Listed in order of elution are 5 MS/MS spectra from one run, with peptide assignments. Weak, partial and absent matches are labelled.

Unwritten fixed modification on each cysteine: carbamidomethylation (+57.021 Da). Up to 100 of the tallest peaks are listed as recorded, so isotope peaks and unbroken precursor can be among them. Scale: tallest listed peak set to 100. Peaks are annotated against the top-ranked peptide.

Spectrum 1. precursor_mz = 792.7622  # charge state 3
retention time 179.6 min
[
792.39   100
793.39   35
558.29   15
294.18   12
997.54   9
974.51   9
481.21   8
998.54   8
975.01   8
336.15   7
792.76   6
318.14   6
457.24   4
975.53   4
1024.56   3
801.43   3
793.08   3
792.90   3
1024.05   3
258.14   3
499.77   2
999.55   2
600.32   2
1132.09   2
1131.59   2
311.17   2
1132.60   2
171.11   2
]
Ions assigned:
- 558.29: y5
- 974.51: y17++
- 1024.05: y18++ +V
- 1131.59: y21++ +GSA
- 171.11: b2 +LG
- 258.14: b3 +S
- 311.17: b4-H2O
- 975.01: y17++ 13C
- 1024.56: y18++ 13C
- 1132.09: y21++ 13C
- 1132.60: y21++ 13C2
First choice: LGSAVNFEDRIGFGLKLPGEQK selected as M+1
How sure: probable, 90%
PTMs: none; Organism: Pseudomonas putida

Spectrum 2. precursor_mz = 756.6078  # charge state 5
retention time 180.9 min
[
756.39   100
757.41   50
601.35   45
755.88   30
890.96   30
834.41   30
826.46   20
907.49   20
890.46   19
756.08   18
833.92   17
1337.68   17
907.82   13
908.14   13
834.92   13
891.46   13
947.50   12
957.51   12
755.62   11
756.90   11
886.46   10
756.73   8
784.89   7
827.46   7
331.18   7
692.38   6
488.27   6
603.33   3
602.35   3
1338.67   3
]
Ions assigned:
- 1337.68: y12
- 907.49: y25+++
- 488.27: b4
- 601.35: b5 +L
- 826.46: b7 +PQ
- 957.51: b8 +M
- 692.38: b19+++
- 602.35: b5 13C
- 827.46: b7 13C
- 1338.67: y12 13C
First choice: RSMILPQMVGLTIAVHNGRQHVPVLVNEDMVGHK selected as M+3
How sure: uncertain, 50%
Alternatives: RSMILPQMVGLTIAVHN(+0.98)GRQHVPVLVNEDMVGHK selected as M+2 (outside chance, 5%)

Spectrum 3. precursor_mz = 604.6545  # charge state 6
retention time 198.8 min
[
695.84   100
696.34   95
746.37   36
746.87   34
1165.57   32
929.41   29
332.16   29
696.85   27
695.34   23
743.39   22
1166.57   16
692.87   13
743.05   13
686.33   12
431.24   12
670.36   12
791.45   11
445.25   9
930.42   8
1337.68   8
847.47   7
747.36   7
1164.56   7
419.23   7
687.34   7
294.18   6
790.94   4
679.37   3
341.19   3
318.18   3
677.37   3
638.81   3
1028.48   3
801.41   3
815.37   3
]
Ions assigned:
- 341.19: y3 +GHK
- 686.33: y6 +DMV
- 815.37: y7 +E
- 929.41: y8 +N
- 1028.48: y9 +V
- 1337.68: y12 +PVL
- 332.16: b3 +SMI
- 445.25: b4 +L
- 670.36: b6 +PQ
- 801.41: b7 +M
- 930.42: y8 13C
First choice: SMILPQMVGLTIAVHN(+0.98)GRQHVPVLVNEDMVGHK selected as M+2
How sure: favoured, 80%
Alternatives: SMILPQMVGLTIAVHNGRQHVPVLVNEDMVGHK selected as M+3 (outside chance, 5%)
Organism: Pseudomonas putida

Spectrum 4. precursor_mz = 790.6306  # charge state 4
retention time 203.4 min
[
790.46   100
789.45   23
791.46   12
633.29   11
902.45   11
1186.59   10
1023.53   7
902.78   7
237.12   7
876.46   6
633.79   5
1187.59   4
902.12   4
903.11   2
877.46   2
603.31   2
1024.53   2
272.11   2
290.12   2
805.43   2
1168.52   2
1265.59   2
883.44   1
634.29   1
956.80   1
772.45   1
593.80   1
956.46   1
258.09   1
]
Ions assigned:
- 805.43: y6
- 876.46: y7 +A
- 1023.53: y8 +F
- 1186.59: y9 +Y
- 593.80: y9++
- 902.12: y24+++
- 956.46: y25+++ +Y
- 290.12: b3 +GMT
- 272.11: b3-H2O
- 877.46: y7 13C
- 902.45: y24+++ 13C
- 902.78: y24+++ 13C2
- 903.11: y24+++ 13C3
- 956.80: y25+++ 13C
- 1024.53: y8 13C
- 1187.59: y9 13C
First choice: GMTYGGSLIRPEATGYGCVYFAEEMLKR selected as M+3
How sure: uncertain, 60%

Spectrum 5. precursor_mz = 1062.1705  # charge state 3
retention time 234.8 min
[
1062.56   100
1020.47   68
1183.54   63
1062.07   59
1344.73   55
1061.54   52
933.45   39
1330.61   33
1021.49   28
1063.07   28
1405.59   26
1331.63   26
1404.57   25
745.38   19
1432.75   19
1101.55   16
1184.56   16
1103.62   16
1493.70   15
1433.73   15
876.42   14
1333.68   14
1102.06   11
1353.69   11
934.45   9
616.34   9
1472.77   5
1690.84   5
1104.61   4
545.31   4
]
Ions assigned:
- 545.31: y5
- 616.34: y6 +A
- 745.38: y7 +E
- 876.42: y8 +M
- 933.45: y9 +G
- 1020.47: y10 +S
- 1183.54: y11 +Y
- 1330.61: y12 +F
- 1493.70: y13 +Y
- 1333.68: b12
- 1432.75: b13 +V
- 934.45: y9 13C
- 1021.49: y10 13C
First choice: ASLESNYGLRELVGAEYFYSGMEAGELAR selected as M+2
How sure: uncertain, 45%
Alternatives: ASLESN(+0.98)YGLRELVGAEYFYSGMEAGELAR selected as M+1 (uncertain, 45%)
Organism: Pseudomonas putida

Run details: Organism of origin: Pseudomonas putida KT2440. Experimental condition: strain: PaW85 (KT2440 isogenic); material: whole cells; genotype: truA deletion; medium: M9 glucose + casamino acids; time: mid-log phase. Digestion: trypsin. Source instrument: LTQ Orbitrap XL.